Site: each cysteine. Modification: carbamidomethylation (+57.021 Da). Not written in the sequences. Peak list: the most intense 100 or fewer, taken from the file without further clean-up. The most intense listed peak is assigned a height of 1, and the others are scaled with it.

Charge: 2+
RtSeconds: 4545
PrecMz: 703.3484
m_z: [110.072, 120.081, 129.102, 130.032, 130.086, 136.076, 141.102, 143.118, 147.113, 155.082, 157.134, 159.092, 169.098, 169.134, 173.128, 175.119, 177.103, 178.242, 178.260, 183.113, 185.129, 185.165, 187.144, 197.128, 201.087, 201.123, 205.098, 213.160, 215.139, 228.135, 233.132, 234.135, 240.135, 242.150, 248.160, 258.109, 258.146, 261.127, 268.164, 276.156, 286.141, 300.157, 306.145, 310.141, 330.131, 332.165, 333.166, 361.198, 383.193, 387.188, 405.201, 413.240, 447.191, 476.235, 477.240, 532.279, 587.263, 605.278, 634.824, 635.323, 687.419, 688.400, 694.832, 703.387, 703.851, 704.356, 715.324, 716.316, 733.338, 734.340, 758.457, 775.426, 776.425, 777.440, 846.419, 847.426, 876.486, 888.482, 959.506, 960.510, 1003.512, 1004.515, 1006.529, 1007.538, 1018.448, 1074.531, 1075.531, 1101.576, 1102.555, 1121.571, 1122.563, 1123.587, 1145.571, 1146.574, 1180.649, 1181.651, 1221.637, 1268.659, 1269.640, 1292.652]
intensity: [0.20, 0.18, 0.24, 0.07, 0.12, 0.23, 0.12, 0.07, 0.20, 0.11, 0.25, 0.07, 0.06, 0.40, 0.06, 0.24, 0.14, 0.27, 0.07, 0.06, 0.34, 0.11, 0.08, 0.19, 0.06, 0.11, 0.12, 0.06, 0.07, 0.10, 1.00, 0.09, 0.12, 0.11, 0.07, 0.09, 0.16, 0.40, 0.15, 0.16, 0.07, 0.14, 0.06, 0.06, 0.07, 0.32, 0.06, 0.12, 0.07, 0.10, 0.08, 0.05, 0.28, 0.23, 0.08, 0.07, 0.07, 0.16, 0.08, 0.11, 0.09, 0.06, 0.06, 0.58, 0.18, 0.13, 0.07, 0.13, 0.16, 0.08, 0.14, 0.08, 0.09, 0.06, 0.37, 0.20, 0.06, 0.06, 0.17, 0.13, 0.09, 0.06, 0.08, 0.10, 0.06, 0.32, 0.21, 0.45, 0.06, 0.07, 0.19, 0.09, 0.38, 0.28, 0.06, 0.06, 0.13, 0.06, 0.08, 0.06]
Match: M[+15.9949]LADILQEAEEK (prob. 99%)
Modifications: oxidation on M1
Molecular formula: C59H100N14O23S
Bond coverage: 10 of 11
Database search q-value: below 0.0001
Neutral mass: 1404.682 Da
Residues whose order the peaks leave open: M1-L2
Peaks accounted for:
mz,ion
129.102,y1-H2O
130.086,y1-NH3
147.113,y1
197.128,b2-CH4SO
233.132,a2
234.135,a2 M+1
258.146,y2-H2O
261.127,b2
268.164,b3-CH4SO
276.156,y2
300.157,int LAD
330.131,int EAE
332.165,b3
333.166,b3 M+1
383.193,b4-CH4SO
387.188,y3-H2O
405.201,y3
413.240,int LADI
447.191,b4
476.235,y4
477.240,y4 M+1
587.263,y5-H2O
605.278,y5
694.832,parent-NH3²⁺
715.324,y6-H2O
716.316,y6-NH3
733.338,y6
734.340,y6 M+1
846.419,y7
847.426,y7 M+1
959.506,y8
960.510,y8 M+1
1074.531,y9
1075.531,y9 M+1
1145.571,y10
1146.574,y10 M+1

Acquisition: The biological material was derived from Moorella thermoacetica ATCC 39073. The sample: strain: ATCC 39073. For digestion, trypsin was used. Acquisition details: instrument Orbitrap Fusion Lumos, fragmentation HCD.